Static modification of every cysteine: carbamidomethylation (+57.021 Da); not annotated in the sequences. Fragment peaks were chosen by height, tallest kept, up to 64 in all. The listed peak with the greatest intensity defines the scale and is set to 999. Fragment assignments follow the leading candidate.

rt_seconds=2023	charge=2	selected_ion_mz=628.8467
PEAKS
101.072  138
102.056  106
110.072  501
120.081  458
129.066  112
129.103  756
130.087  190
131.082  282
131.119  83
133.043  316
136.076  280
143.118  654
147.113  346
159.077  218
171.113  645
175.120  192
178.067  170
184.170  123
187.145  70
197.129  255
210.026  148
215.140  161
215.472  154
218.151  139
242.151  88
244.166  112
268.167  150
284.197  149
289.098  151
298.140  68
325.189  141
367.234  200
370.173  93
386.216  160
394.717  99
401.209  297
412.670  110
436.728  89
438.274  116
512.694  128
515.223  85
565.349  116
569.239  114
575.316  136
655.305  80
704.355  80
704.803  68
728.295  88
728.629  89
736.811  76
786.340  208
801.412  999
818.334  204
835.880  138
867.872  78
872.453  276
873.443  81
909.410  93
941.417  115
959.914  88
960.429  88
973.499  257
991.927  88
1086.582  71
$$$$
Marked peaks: 147.113 [y1], 218.151 [y2], 575.316 [y5], 704.355 [y6], 801.412 [y7], 401.209 [y7++], 872.453 [y8], 436.728 [y8++], 973.499 [y9], 1086.582 [y10], 171.113 [b2], 284.197 [b3], 129.103 [y1-H2O], 130.087 [y1-NH3], 367.234 [b4-H2O], 438.274 [b5-H2O], 143.118 [a2], 298.140 [int. APE], 655.305 [int. PETQQA], 101.072 [imm(Q)], 102.056 [imm(E)]
Best hit: AVLTAPETQQAK
Assignment confidence: confident
Mods: none
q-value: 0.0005
Taxon: Ectocarpus siliculosus
Order not shown by the fragments: A1-V2, T8-Q10

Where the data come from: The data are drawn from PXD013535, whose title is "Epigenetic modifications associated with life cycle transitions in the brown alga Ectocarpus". The sample was prepared from Ectocarpus siliculosus. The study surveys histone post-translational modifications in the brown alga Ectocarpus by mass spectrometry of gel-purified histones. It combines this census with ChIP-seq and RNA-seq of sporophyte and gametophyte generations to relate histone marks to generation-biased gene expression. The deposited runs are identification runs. Conditions of this sample: strain: Ec32; material: histones from isolated nuclei; extract: acid-extracted histones, SDS-PAGE gel band, protease digest. Enzymatic digestion was performed using trypsin. The measurements used Q Exactive HF-X as the mass spectrometer and HCD for fragmentation.